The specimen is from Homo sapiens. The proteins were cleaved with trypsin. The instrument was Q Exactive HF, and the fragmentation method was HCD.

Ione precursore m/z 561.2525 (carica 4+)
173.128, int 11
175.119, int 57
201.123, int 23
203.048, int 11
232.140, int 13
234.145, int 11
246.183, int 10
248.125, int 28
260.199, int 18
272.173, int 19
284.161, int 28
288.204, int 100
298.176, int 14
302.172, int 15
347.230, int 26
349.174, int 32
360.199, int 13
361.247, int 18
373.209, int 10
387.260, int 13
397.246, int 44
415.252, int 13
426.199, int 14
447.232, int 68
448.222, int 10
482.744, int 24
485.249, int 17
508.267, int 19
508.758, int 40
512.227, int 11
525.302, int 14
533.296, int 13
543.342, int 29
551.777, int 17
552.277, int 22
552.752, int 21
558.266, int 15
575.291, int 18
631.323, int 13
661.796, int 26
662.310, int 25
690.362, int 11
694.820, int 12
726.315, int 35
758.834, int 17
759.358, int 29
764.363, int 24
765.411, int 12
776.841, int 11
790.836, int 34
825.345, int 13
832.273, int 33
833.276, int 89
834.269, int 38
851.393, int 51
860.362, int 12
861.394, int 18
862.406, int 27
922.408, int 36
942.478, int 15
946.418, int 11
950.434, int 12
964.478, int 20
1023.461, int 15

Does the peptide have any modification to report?
Yes (oxidation on M9).

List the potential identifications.
#1 ARQEFEERM(ox)EEESQSQGR, probability 0.99

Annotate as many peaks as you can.
175.119 (y1+), 232.140 (y2+), 360.199 (y3+), 447.232 (y4+), 485.249 (b4+), 558.266 (y5-NH3+), 575.291 (y5+), 661.796 (b10++), 726.315 (b11++), 790.836 (b12++), 825.345 (b13-H2O++)

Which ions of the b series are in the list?
b4, b10, b11 and b12.

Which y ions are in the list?
y1, y2, y3, y4 and y5.

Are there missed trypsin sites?
2 missed, following R2 and R8.